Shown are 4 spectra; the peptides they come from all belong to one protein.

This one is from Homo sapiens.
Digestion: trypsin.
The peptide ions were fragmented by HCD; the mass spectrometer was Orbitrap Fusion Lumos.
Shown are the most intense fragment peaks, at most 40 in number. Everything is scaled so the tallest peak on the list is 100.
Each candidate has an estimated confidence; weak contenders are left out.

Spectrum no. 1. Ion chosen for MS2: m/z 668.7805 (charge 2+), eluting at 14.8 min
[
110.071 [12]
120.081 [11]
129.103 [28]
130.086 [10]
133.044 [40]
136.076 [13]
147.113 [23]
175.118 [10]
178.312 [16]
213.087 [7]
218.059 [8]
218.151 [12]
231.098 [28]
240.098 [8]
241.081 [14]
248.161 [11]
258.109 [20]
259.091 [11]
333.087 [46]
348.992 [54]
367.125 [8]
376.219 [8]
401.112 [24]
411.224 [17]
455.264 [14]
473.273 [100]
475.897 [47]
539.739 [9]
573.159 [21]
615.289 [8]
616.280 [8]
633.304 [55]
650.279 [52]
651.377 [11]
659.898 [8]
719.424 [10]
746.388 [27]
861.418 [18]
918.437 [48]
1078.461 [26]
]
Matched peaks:
mz,ion
147.113,y(1) +K
218.151,y(2) +A
376.219,y(4) +GT
473.273,y(5) +P
633.304,y(6) +C(cam)
746.388,y(7) +I
861.418,y(8) +D
918.437,y(9) +G
1078.461,y(10) +C(cam)
539.739,y(10)^2+
259.091,b(2) +EE
129.103,y(1)-H2O
130.086,y(1)-NH3
455.264,y(5)-H2O
615.289,y(6)-H2O
616.280,y(6)-NH3
241.081,b(2)-H2O
401.112,b(3)-H2O
573.159,b(5)-H2O
231.098,a(2)
218.059,internal-C(cam)G
333.087,internal-C(cam)GD
133.044,immonium C(cam)
Assignment: EEC(cam)GDIC(cam)PGTAK
Conf.: almost certain
Other candidates: none in contention

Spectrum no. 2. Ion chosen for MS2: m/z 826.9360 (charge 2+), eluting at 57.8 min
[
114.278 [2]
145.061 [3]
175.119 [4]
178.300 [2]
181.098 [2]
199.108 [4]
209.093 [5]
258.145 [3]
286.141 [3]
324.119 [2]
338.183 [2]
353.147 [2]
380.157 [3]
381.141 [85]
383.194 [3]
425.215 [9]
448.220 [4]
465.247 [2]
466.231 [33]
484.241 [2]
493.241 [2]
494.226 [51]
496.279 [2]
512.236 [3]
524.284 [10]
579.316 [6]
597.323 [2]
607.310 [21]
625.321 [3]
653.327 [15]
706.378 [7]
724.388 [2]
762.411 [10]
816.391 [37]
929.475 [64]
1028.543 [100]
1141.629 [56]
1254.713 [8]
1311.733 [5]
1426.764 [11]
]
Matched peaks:
mz,ion
175.119,y(1) +R
338.183,y(2) +Y
425.215,y(3) +S
524.284,y(4) +V
653.327,y(5) +E
816.391,y(6) +Y
929.475,y(7) +L
1028.543,y(8) +V
1141.629,y(9) +I
1254.713,y(10) +L
1311.733,y(11) +G
1426.764,y(12) +N(deam)
762.411,y(13)^2+ +P
512.236,b(5)
625.321,b(6) +I
724.388,b(7) +V
209.093,b(2)-H2O
324.119,b(3)-H2O
381.141,b(4)-H2O
494.226,b(5)-H2O
607.310,b(6)-H2O
706.378,b(7)-H2O
199.108,a(2)
484.241,a(5)
597.323,a(6)
286.141,internal-N(deam)GL
383.194,internal-PN(deam)GL
496.279,internal-PN(deam)GLI
Assignment: EPN(deam)GLIVLYEVSYR
Conf.: almost certain
Other candidates: none in contention

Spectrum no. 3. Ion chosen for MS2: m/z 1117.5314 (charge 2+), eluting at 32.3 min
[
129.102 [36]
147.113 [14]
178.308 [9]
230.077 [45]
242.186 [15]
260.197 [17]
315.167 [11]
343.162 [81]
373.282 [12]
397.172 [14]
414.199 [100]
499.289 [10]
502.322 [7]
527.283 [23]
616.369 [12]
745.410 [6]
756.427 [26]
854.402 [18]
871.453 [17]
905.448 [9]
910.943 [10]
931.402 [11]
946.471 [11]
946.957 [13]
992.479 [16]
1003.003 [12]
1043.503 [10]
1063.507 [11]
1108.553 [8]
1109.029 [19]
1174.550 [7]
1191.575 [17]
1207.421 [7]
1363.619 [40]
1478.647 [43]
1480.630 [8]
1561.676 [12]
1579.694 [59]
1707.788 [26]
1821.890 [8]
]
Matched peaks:
mz,ion
147.113,y(1) +K
260.197,y(2) +L
373.282,y(3) +L
502.322,y(4) +E
616.369,y(5) +N
745.410,y(6) +E
905.448,y(7) +C(cam)
992.479,y(8) +S
1063.507,y(9) +A
1191.575,y(10) +Q
1363.619,y(12) +GD
1478.647,y(13) +N(deam)
1579.694,y(14) +T
1707.788,y(15) +K
854.402,y(15)^2+
910.943,y(16)^2+ +L
1003.003,y(18)^2+ +IA
230.077,b(2) +ND
343.162,b(3) +I
414.199,b(4) +A
527.283,b(5) +L
756.427,b(7) +KT
871.453,b(8) +N(deam)
1043.503,b(10) +GD
931.402,b(17)^2+
129.102,y(1)-H2O
242.186,y(2)-H2O
1174.550,y(10)-NH3
1561.676,y(14)-H2O
397.172,b(4)-NH3
315.167,a(3)
499.289,a(5)
1109.029,p-NH3^2+
Assignment: NDIALKTN(deam)GDQASC(cam)ENELLK
Conf.: almost certain
Other candidates: none in contention

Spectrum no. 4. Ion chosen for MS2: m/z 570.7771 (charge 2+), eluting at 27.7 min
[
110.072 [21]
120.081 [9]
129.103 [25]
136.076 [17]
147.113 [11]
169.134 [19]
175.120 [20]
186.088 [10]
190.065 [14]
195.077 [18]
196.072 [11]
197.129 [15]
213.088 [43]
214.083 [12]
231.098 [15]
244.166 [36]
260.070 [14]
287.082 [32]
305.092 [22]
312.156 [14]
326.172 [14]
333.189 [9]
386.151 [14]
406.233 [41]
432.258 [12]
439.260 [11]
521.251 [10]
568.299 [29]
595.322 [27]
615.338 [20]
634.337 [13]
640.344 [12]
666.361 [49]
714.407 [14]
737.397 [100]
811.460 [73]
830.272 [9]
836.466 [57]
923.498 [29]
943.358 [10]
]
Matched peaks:
mz,ion
175.120,y(1) +R
333.189,y(3) +SA
432.258,y(4) +V
595.322,y(5) +Y
666.361,y(6) +A
737.397,y(7) +A
836.466,y(8) +V
923.498,y(9) +S
305.092,b(2) +(cam)-C(cam)S
287.082,b(2)-H2O
386.151,b(3)-H2O
190.065,a(1)
136.076,immonium Y
Assignment: (cam)-C(cam)SVAAYVSAR
Conf.: highly likely
Other candidates: none in contention

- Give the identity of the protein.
  Insulin receptor (INSR, P06213).

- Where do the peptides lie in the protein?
  EECGDICPGTAK (180-191), NDIALKTNGDQASCENELLK (482-501), CSVAAYVSAR (834-843), EPNGLIVLYEVSYR (876-889).

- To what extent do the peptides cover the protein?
  Of the 1382 residues in the protein, the peptides cover 56, or 4%.